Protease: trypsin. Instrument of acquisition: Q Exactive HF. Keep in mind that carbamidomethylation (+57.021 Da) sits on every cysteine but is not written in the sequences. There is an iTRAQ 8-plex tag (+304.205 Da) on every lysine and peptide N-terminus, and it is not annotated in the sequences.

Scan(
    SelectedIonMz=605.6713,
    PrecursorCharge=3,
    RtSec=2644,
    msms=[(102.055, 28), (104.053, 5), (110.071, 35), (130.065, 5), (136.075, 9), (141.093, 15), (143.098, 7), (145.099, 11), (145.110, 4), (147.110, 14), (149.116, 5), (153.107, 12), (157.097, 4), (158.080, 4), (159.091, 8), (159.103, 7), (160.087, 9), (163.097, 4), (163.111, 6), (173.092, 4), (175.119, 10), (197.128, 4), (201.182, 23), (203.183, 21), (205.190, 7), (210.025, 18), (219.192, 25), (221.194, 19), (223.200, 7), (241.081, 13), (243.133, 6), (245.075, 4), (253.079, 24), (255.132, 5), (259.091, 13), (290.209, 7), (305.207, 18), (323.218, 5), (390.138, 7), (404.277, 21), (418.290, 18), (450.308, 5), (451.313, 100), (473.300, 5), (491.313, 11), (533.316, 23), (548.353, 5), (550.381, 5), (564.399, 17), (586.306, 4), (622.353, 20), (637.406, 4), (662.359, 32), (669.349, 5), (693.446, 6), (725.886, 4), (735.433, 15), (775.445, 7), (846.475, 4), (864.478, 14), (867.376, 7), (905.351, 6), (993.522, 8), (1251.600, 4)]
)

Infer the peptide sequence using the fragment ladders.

Precursor m/z 605.6713 at 3+ works out to 1813.992 Da neutral mass.

y fragments, read from the C-terminus, starting with one water and one proton (19.018):
y1 451.313: +432.295 = K(+304.21)
y2 564.399: +113.086 = L/I
y3 693.446: +129.047 = E
Taking the last y ion from MH+ leaves 1121.55 = a stretch of undetermined residues

b ladder, starting at 1.007 for a proton, read from the N-terminus:
b1 404.277: +403.270 = V with the terminal +304.21
b2 491.313: +87.036 = S
b3 622.353: +131.040 = M
b4 735.433: +113.080 = L/I
b5 864.478: +129.045 = E
b6 993.522: +129.044 = E
b8 1251.600: +258.078 = a gap consistent with E + E
The gap from the last b ion to the whole peptide (MH+, less water) is 545.39, which corresponds to possibly K(+304.21) + L/I (order not shown)

Given the precursor mass, the b ion at 993.522 and the y ion at 693.446 break bonds that are 129.04 apart: E

The peptide VSMLEEEELK is the match, with a theoretical mass of 1813.996 Da. The mass differences alone cannot distinguish L from I.

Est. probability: 99%
Fragment annotation: y1 451.31, imm(E) 102.06, b1 404.28, b3 622.35, y2 564.40, b4 735.43, b5 864.48, b2 491.31, b6 993.52, y3 693.45, b2-H2O 473.30, imm(M) 104.05, b5-H2O 846.48, b8 1251.60